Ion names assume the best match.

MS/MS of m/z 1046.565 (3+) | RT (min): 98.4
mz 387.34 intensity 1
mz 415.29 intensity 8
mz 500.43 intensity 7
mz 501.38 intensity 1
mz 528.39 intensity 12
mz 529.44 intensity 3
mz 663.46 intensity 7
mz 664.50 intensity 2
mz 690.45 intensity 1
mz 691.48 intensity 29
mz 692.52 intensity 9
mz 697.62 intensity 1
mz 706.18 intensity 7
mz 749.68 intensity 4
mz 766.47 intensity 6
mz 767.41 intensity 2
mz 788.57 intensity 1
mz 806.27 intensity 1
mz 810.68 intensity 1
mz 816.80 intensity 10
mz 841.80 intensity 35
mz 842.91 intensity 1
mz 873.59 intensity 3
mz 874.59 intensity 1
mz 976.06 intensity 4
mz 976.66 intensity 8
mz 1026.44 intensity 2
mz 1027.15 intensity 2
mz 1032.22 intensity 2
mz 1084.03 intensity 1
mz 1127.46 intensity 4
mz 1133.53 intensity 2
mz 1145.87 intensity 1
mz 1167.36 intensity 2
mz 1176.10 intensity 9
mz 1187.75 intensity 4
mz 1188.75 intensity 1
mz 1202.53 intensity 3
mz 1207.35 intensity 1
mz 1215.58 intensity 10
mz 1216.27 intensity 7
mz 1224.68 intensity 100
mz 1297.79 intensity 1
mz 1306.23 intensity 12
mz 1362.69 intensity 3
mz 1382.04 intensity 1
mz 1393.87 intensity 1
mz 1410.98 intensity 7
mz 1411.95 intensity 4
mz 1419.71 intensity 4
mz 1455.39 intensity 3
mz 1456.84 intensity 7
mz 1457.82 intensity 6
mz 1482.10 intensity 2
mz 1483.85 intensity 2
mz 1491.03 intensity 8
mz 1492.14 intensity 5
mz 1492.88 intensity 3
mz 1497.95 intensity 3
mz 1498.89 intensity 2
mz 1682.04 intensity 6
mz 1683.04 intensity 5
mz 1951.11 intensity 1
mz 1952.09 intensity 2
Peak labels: 415.29 [b2]; 500.43 [a3]; 528.39 [b3]; 529.44 [b3 iso1]; 663.46 [a4]; 691.48 [b4]; 692.52 [b4 iso1]; 706.18 [y12^2]; 749.68 [y13^2]; 816.80 [y23^3]; 841.80 [y15^2]; 873.59 [y6]; 874.59 [y6 iso1]; 976.06 [y18^2]; 1127.46 [y21^2]; 1176.10 [y22^2]; 1187.75 [b9]; 1188.75 [b9 iso1]; 1215.58 [y23-H2O^2 or y23-NH3^2]; 1456.84 [b12]; 1457.82 [b12 iso1]; 1497.95 [y13]; 1498.89 [y13 iso1]; 1682.04 [y15]; 1683.04 [y15 iso1]; 1951.11 [y18]; 1952.09 [y18 iso1]
Assignment: (tmt)-ANLYPPSNTPGDALSPGGGLRPNGQTK(tmt)
Posterior probability: 99%
Molecular formula: C131[13C]8H223N37[15N]2O43
Monoisotopic mass: 3136.6671 Da
Matched intensity: 49%
Backbone bonds with an ion: 10 of 26
Protein match: Egl nine homolog 1 (EGLN1, Q9GZT9)
Position in protein: 160-186
Taxon: Homo sapiens
Precursor neutral mass: 3136.673 Da
Residues the ladder does not order: A1-N2, S7-T9, P10-D12, A13-L14, P16-R21, P22-K27

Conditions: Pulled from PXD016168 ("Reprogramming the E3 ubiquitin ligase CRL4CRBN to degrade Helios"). Sample organism: Homo sapiens. Recorded for this sample: run type: fraction series; strain: Jurkat; material: cells; health: T-cell acute lymphoblastic leukemia cell line; time: 4 hours; tmt channels: vehicle (DMSO) x3, ALV1 1 µM, ALV2 1 µM; fraction: 16. Protease: trypsin. The mass spectrometer used was Orbitrap Fusion Lumos, with CID as the fragmentation method. Fragment tolerance: 0.5 m/z.